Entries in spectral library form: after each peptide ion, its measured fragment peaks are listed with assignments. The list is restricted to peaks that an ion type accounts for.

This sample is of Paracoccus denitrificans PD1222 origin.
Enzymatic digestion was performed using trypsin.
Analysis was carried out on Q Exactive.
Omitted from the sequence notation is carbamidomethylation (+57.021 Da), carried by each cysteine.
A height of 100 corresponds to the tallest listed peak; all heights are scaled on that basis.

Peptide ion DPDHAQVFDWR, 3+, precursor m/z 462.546
101.071 / 7.2 imm. Q
110.072 / 24.9 imm. H
120.081 / 55.8 imm. F
158.092 / 3.0 y1-NH3
159.092 / 6.4 imm. W
175.119 / 17.9 y1
185.092 / 6.3 a2
200.102 / 2.1 int. AQ
253.095 / 5.9 int. DH
259.604 / 2.2 b5-H2O(2+)
263.103 / 2.7 int. FD
312.153 / 2.0 y4(2+)
324.126 / 5.7 b6-NH3(2+)
332.637 / 3.2 b6(2+)
350.146 / 4.7 int. PDH
361.199 / 100.0 y2
421.183 / 2.5 int. PDHA
476.227 / 22.9 y3
536.210 / 8.5 b5
549.243 / 9.5 int. PDHAQ
623.294 / 23.9 y4
648.308 / 2.1 int. PDHAQV
664.269 / 16.2 b6
722.365 / 8.6 y5
763.330 / 2.7 b7
921.463 / 2.0 y7
Posterior probability: 99%

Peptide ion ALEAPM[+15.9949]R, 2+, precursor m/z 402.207
70.066 / 13.6 imm. P
84.045 / 2.2 imm. E-H2O
86.097 / 86.4 imm. L/I
102.056 / 6.8 imm. E
112.087 / 5.6 imm. R-NH3
157.134 / 100.0 a2
158.093 / 4.0 y1-NH3
173.093 / 1.4 int. EA-CO
175.119 / 39.4 y1
183.077 / 2.0 int. EA-H2O
185.129 / 33.1 b2
201.086 / 1.2 int. EA
215.140 / 4.2 int. LE-CO
243.135 / 2.0 int. LE
245.094 / 1.7 int. PM[+15.9949]
314.172 / 3.8 b3
355.209 / 9.1 y3-CH4SO
419.207 / 14.3 y3
426.247 / 12.9 y4-CH4SO
490.245 / 14.1 y4
555.290 / 36.0 y5-CH4SO
619.287 / 24.1 y5
Posterior probability: 95%

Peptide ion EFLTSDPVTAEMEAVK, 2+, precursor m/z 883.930
130.087 / 3.1 y1-NH3
147.113 / 6.3 y1
169.134 / 7.4 int. PV-CO
187.144 / 9.1 int. LT-CO
197.129 / 10.9 int. PV
215.139 / 21.5 int. LT
246.181 / 3.7 y2
249.124 / 65.5 a2
259.108 / 19.8 b2-H2O
261.160 / 3.3 int. FL
277.119 / 83.7 b2
280.166 / 2.5 int. PVT-H2O
286.105 / 8.3 int. TSD-H2O
298.176 / 5.2 int. PVT
304.114 / 8.8 int. TSD
317.219 / 6.8 y3
362.208 / 3.1 a3
369.213 / 2.4 int. PVTA
372.192 / 20.5 b3-H2O
390.203 / 17.5 b3
399.189 / 7.8 int. SDPV
417.199 / 8.3 int. LTSD
446.264 / 8.4 y4
461.170 / 2.7 int. AEME
473.240 / 25.0 b4-H2O
491.251 / 7.1 b4
498.256 / 7.1 int. PVTAE
537.781 / 9.7 y10(2+)
560.271 / 3.0 b5-H2O
577.303 / 12.5 y5
629.299 / 4.0 int. PVTAEM
675.302 / 3.5 b6-H2O
693.312 / 2.7 b6
706.345 / 9.1 y6
777.382 / 14.0 y7
878.430 / 25.8 y8
977.500 / 7.2 y9
1074.551 / 100.0 y10
1189.578 / 27.3 y11
1276.611 / 39.7 y12
1359.646 / 2.7 y13-H2O
1377.658 / 38.6 y13
1490.735 / 7.7 y14
Posterior probability: 99%

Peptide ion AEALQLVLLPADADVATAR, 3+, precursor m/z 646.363
141.103 / 19.3 int. PA-CO
157.134 / 4.9 int. AL-CO
158.093 / 2.3 y1-NH3
169.098 / 16.4 int. PA
173.093 / 13.3 a2
175.120 / 16.6 y1
185.128 / 6.2 int. AL
185.165 / 2.8 int. LV-CO
201.088 / 24.1 b2
213.160 / 8.4 int. LV
242.150 / 8.7 int. LQ
272.124 / 20.5 b3
284.124 / 20.3 int. PAD
313.187 / 9.3 int. ALQ
326.243 / 6.4 int. LVL
341.218 / 3.4 int. QLV
347.205 / 11.6 y3
355.162 / 5.5 int. PADA
355.234 / 2.8 int. LQL
385.209 / 8.9 b4
418.241 / 21.2 y4
426.272 / 6.6 int. ALQL
470.190 / 12.3 int. PADAD
493.749 / 33.8 y10(2+)
496.239 / 2.3 b5-NH3
513.271 / 15.0 b5
517.310 / 29.0 y5
626.354 / 19.0 b6
632.336 / 21.3 y6
703.375 / 23.2 y7
704.396 / 11.4 y14-NH3(2+)
708.398 / 2.4 b7-NH3
725.420 / 20.1 b7
818.402 / 37.6 y8
838.505 / 12.0 b8
889.440 / 28.6 y9
986.492 / 100.0 y10
1099.576 / 2.9 y11
Posterior probability: 99%